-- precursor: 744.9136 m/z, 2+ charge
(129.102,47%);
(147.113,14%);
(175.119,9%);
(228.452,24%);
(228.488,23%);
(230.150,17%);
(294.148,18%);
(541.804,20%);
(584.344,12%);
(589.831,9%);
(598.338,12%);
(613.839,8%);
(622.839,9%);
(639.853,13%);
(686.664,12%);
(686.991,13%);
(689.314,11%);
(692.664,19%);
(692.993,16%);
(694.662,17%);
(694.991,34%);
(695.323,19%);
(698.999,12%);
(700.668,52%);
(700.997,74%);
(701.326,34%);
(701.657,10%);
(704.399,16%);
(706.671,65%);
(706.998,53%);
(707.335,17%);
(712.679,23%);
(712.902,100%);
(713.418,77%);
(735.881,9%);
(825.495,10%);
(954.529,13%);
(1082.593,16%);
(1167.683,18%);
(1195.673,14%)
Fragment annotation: {"y1-H2O": 129.102, "b9²⁺": 541.804, "y2": 294.148, "a10": 1167.683, "y2-CH4SO": 230.150, "b9": 1082.593, "y1": 147.113, "b10": 1195.673, "b8": 954.529, "b10²⁺": 598.338, "b7": 825.495, "b10-NH3²⁺": 589.831}
Peptide: KAVQRLEEQLM(+15.99)K
Confidence in the match: 0.90
Formula: C63H113N19O20S | Monoisotopic mass: 1487.8130 Da | Backbone bonds with an ion: 5 of 11 | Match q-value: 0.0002 | Observed mass: 1487.813 Da | Order not fixed by the main ion series: K1-E7

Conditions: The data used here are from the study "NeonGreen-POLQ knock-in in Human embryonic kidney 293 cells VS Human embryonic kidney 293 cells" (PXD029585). The sample is from Homo sapiens. Sample conditions: strain: HEK-293T; material: nuclear extract; extract: mNeonGreen-Trap immunoprecipitation. Peptides were produced with trypsin as the protease. Measured on Orbitrap Exploris 480 (HCD).